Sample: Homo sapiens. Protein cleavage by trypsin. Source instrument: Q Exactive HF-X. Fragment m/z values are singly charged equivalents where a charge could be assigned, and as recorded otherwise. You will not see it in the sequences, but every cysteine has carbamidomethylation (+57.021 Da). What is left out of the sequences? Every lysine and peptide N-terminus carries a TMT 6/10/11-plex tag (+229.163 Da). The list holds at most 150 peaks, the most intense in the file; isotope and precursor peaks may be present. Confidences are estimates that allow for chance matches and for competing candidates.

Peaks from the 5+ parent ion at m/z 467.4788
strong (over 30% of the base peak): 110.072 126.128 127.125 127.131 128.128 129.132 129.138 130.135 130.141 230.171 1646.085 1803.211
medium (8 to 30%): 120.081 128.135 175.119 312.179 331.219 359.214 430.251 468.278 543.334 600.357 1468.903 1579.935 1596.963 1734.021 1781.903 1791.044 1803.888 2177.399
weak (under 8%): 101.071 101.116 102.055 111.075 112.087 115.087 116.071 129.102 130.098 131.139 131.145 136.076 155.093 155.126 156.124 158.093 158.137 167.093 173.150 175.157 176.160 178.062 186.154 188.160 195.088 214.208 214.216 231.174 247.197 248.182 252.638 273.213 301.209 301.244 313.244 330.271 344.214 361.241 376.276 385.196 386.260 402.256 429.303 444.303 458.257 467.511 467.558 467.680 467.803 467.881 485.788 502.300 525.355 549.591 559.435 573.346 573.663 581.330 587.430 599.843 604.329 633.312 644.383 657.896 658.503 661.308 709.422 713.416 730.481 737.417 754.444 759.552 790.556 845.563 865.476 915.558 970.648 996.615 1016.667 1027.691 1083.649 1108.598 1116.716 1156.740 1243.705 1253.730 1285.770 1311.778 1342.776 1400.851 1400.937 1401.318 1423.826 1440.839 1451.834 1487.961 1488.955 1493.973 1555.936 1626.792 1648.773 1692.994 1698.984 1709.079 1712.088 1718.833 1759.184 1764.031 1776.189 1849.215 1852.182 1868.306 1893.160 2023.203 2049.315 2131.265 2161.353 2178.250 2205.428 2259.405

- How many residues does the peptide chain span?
  It contains 14 residues.

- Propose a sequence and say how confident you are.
  EALGHQEKLKAEHR (prob. 99%)

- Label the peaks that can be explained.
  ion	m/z
imm(H)	110.07
cleaved tag	230.17
tag reporter	129.13
tag reporter	127.13
tag reporter	128.13
tag reporter	127.13
tag reporter	126.13
tag reporter	130.14
tag reporter	129.14
tag reporter	130.14
y(9)	1596.96
b(4)	600.36
y(1)	175.12
tag reporter	128.14
b(2)	430.25
y(8)	1468.90
b(1)	359.21
y(2)	312.18
y(10)	1734.02
y(9)-NH3	1579.94
b(3)	543.33
y(11)	1791.04
a(1)	331.22
a(2)	402.26
imm(E)	102.06
a(5)	709.42
cleaved tag 13C	231.17
imm(R-NH3)	112.09
y(1)-NH3	158.09
imm(H) 13C	111.08
imm(Q)	101.07
b(5)	737.42
b(6)	865.48
tag reporter	131.14
tag reporter	131.15
b(11)	1893.16